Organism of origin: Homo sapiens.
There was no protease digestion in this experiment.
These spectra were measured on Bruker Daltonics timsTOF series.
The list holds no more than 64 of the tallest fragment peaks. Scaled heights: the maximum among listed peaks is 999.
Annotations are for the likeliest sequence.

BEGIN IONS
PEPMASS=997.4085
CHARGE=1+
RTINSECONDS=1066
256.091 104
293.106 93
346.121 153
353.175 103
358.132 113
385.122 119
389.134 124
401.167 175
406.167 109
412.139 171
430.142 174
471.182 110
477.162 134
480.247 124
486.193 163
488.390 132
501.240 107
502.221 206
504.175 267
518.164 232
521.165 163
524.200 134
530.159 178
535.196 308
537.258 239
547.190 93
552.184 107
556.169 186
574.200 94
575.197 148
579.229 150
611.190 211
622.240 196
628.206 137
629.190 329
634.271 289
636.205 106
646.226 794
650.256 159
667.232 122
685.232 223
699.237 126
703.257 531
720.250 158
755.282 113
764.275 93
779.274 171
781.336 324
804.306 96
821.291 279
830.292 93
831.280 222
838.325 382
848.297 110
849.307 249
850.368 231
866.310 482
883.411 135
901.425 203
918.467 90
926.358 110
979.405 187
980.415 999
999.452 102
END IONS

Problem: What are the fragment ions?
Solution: 480.25 is y4 | 537.26 is y5 | 781.34 is y7 | 346.12 is b3 | 518.16 is b5 | 646.23 is b6 | 703.26 is b7 | 866.31 is b8 | 634.27 is y6-H2O | 764.28 is y7-NH3 | 628.21 is b6-H2O | 629.19 is b6-NH3 | 685.23 is b7-H2O | 848.30 is b8-H2O | 849.31 is b8-NH3 | 838.33 is a8 | 979.41 is p-H2O | 980.42 is p-NH3 | 358.13 is int(DGQG) | 406.17 is int(GQGY)

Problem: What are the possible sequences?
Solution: {"SEEDGQGYL": "99%"}

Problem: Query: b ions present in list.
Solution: b3, b5, b6, b7 and b8.